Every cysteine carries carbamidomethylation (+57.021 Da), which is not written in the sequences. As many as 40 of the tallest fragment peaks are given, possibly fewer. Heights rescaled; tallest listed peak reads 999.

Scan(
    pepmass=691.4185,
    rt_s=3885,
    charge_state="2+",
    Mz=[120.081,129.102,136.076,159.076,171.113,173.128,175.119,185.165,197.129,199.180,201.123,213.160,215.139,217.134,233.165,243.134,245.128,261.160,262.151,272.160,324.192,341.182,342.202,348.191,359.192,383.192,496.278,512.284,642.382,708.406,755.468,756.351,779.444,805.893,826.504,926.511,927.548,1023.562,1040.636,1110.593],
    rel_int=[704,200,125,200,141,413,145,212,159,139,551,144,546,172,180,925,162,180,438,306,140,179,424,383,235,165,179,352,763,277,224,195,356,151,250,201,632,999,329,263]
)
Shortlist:
* ELVITALPGEVIK (confidence 99%)
Mods: none; Elemental formula: C64H112N14O19; Mass error: -0.3 ppm; Intensity explained: 40%; Protein's organism: Psylliodes chrysocephalus; Observed mass: 1380.822 Da; Residues the ladder does not order: E1-L2, P8-K13
Peak assignments:
642.382  y6
755.468  y7
826.504  y8
927.548  y9
1040.636  y10
243.134  b2
342.202  b3
129.102  y1-H2O
324.192  b3-H2O
215.139  a2
185.165  LV-CO internal
213.160  LV internal
383.192  PGEV internal
496.278  PGEVI internal
Looks chimeric with: TGLSPFATALTFR, 2+, precursor 691.38. Ions: b2 159.076, y1 175.119, b3 272.160, b4 359.192, y6 708.406, y7 779.444, y8 926.511, y9 1023.562, y10 1110.593

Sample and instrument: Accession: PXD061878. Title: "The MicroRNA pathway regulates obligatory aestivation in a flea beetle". Sample source (organism): Psylliodes chrysocephalus. The peptides result from digestion with trypsin. The instrument was Q Exactive, and the fragmentation method was HCD.